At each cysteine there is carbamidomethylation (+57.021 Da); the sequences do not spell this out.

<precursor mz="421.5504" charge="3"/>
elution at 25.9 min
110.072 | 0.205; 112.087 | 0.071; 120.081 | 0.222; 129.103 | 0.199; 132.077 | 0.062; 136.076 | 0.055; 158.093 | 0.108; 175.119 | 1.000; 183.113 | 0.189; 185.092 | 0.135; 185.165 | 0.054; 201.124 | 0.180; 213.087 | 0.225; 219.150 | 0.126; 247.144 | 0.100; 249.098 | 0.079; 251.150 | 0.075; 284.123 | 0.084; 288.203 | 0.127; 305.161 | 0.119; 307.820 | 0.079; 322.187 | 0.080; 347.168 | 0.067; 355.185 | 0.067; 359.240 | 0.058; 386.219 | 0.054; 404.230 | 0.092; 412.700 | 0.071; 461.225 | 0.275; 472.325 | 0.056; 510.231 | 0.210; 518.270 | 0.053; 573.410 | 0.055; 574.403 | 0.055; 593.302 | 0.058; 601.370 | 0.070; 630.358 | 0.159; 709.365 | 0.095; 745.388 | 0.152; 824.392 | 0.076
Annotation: 112.087 [imm(R-NH3)], 136.076 [imm(Y)], 158.093 [y1-NH3], 175.119 [y1], 185.092 [int(PD-CO)], 201.124 [a2], 213.087 [int(PD)], 284.123 [int(PDA)], 307.820 [y8^3+], 347.168 [y3], 355.185 [y6^2+], 412.700 [y7^2+], 461.225 [y8^2+], 510.231 [y4], 709.365 [y6], 824.392 [y7]
Sequences that fit:
- EVLPDAKYGDR, probability 0.99
Modifications: none | Molecular formula: C55H87N15O19 | Explained intensity: 53% | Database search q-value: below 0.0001 | From protein: Small ribosomal subunit protein uS7 (rpsG, A1B022) | Location: 11-21 | Taxon: Paracoccus denitrificans

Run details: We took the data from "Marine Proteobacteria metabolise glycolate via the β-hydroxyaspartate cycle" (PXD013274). The sample was obtained from Paracoccus denitrificans PD1222. The sample: strain: PD1222; material: cells; time: mid-exponential phase; extract: SDS lysate, tryptic peptides (SP3). The digesting enzyme was trypsin. Analysis was carried out on Q Exactive.